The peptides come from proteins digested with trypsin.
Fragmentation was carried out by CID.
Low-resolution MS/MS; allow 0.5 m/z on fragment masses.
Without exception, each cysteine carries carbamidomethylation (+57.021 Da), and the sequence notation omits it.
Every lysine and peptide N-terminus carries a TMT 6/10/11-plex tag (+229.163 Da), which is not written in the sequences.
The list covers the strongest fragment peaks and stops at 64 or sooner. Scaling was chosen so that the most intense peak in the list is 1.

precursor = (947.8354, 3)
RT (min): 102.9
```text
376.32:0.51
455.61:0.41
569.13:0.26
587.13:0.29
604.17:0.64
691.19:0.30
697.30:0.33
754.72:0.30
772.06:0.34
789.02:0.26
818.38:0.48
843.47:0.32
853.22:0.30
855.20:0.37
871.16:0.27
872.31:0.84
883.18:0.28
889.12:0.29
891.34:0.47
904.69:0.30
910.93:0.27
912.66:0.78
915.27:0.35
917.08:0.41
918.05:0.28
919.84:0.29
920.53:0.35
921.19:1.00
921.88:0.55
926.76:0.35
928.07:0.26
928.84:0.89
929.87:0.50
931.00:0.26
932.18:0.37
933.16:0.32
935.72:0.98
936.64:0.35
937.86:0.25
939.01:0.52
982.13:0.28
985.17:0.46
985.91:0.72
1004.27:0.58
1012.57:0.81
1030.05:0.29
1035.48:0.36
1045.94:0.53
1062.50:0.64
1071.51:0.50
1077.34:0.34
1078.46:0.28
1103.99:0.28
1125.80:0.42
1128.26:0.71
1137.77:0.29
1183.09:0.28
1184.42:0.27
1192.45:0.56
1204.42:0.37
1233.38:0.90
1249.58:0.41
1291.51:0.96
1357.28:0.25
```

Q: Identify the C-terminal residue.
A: Arginine, symbol R.

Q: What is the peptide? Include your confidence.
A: DSHLEVINQQDSNFITALELAVR, 0.99

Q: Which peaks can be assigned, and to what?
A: 587.13: y5; 872.31: y8; 789.02: y14(2+); 853.22: y15(2+); 455.61: b6(2+); 697.30: b10(2+); 754.72: b11(2+); 855.20: b13(2+); 928.84: b14(2+); 985.91: b15(2+); 1071.51: b17(2+); 1128.26: b18(2+); 1192.45: b19(2+); 919.84: b14-18(2+); 1249.58: y22(2+) or b20(2+)

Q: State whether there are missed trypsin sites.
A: No, none.